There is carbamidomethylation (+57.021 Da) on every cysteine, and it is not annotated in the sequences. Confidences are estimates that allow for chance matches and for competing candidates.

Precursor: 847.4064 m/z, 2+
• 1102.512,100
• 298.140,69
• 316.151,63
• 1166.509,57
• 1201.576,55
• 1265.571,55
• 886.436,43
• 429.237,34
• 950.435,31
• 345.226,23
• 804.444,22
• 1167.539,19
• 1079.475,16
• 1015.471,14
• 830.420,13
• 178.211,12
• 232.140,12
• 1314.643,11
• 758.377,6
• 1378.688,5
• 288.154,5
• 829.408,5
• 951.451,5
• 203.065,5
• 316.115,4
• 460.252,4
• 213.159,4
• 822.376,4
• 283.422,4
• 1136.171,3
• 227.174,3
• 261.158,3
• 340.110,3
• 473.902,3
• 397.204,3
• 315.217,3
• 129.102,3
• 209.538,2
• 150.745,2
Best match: DSIIVSEGANTM[Oxidation]DIGR
Probability correct: 0.99
Mods: oxidation on M12 | Mass error: -0.4 ppm | Cleavages seen: 10 of 15 | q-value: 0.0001 | Order not fixed by the main ion series: D1-S2, G8-A9, N10-M12, G15-R16
Ion assignments: 1102.512 [y11-64]; 298.140 [b3-18]; 316.151 [b3]; 1166.509 [y11]; 1201.576 [y12-64]; 1265.571 [y12]; 886.436 [y9-64]; 429.237 [b4]; 950.435 [y9]; 345.226 [y3]; 1079.475 [y10]; 232.140 [y2]; 758.377 [y7-64]; 288.154 [a3]; 203.065 [b2]; 460.252 [y4]; 213.159 [IV internal]; 822.376 [y7]; 227.174 [II internal]

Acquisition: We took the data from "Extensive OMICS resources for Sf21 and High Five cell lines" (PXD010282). The study's record names Spodoptera frugiperda and Trichoplusia ni. Experimental condition: strain: High Five; material: cells; extract: tryptic peptides, high pH reversed-phase prefractionated; method: MaxQuant Andromeda peak list, HCD FTMS. The digest was prepared with trypsin. Note that fragments of known charge are reported as if singly charged.